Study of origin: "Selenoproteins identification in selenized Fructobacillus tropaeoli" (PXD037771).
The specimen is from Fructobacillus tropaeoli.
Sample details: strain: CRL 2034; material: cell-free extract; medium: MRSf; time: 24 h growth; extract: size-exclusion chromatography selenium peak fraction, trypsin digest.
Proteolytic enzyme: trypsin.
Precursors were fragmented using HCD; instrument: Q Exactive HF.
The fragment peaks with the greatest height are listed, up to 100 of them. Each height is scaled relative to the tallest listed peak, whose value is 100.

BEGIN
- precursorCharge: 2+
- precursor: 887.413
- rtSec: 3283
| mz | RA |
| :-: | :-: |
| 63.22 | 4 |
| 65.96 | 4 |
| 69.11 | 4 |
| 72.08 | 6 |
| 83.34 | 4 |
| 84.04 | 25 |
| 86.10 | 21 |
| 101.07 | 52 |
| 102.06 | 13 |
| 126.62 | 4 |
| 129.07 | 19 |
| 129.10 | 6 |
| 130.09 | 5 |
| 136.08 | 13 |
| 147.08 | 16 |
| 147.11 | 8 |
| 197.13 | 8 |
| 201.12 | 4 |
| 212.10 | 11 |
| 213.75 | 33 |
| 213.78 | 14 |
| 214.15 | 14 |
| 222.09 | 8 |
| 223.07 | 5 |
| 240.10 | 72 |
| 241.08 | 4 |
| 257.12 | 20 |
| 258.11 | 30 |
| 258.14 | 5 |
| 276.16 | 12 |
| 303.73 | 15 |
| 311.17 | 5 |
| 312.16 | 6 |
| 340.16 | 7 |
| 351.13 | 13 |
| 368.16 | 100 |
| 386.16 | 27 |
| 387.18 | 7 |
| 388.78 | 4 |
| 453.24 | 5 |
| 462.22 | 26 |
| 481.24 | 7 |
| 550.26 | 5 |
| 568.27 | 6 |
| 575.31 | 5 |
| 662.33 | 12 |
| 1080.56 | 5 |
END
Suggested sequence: EQQISYSFESLGEEK
Confidence: 99%
Next best: none in contention
Explained intensity: 68% | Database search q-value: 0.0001 | Neutral mass: 1772.811 Da | Stretches of unproven order: E1-Q2, I4-E9, G12-E13
What each peak is: 147.11 [y1 +K], 276.16 [y2 +E], 462.22 [y4 +GE], 575.31 [y5 +L], 662.33 [y6 +S], 258.11 [b2 +EQ], 386.16 [b3 +Q], 129.10 [y1-18], 130.09 [y1-17], 387.18 [y3-18], 240.10 [b2-18], 241.08 [b2-17], 368.16 [b3-18], 481.24 [b4-18], 568.27 [b5-18], 102.06 [a1], 201.12 [int. IS], 257.12 [int. QQ], 84.04 [immonium E-18], 86.10 [immonium L/I], 101.07 [immonium Q], 136.08 [immonium Y]